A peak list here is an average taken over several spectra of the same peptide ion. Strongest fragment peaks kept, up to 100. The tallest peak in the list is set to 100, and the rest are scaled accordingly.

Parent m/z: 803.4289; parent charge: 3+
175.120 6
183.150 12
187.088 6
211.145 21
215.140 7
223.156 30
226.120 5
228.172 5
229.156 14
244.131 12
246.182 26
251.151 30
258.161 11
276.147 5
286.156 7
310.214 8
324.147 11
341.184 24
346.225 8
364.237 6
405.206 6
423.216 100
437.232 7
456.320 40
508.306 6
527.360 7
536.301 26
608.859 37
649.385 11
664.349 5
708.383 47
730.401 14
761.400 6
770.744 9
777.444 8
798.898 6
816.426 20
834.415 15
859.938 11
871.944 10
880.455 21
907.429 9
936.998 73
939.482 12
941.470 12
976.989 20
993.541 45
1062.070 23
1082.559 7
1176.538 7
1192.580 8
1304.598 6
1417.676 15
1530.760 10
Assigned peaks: 246.182 [y2 +VK], 456.320 [y4 +PL], 527.360 [y5 +A], 608.859 [y10++], 730.401 [y12++ +QD], 816.426 [y14++ +GD], 880.455 [y15++ +Q], 936.998 [y16++ +L], 993.541 [y17++ +I], 1062.070 [y18++ +H], 708.383 [y18+++], 286.156 [b2 +VW], 423.216 [b3 +H], 536.301 [b4 +I], 649.385 [b5 +L], 777.444 [b6 +Q], 1192.580 [b10], 859.938 [b14++], 941.470 [b15++ +Y], 976.989 [b16++ +A], 228.172 [y2-H2O], 229.156 [y2-NH3], 871.944 [y15-NH3++], 405.206 [b3-H2O], 258.161 [a2], 508.306 [a4], 183.150 [int(PL-CO)], 211.145 [int(PL)], 223.156 [int(HI-CO)], 251.151 [int(HI)], 310.214 [int(PLV)], 324.147 [int(WH)], 364.237 [int(HIL)], 437.232 [int(WHI)]
Peptide matches:
  VWHILQGDQDLREQYAPLVK, probability 99%
Modified residues: none | Molecular formula: C110H170N30O31 | Monoisotopic mass: 2407.2648 Da | Matched intensity: 80% | Backbone bonds with an ion: 11 of 19 | Source protein: Ribonuclease R (rnr, P21499)

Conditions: Species sampled: Escherichia coli. For these spectra the fragmentation method was HCD.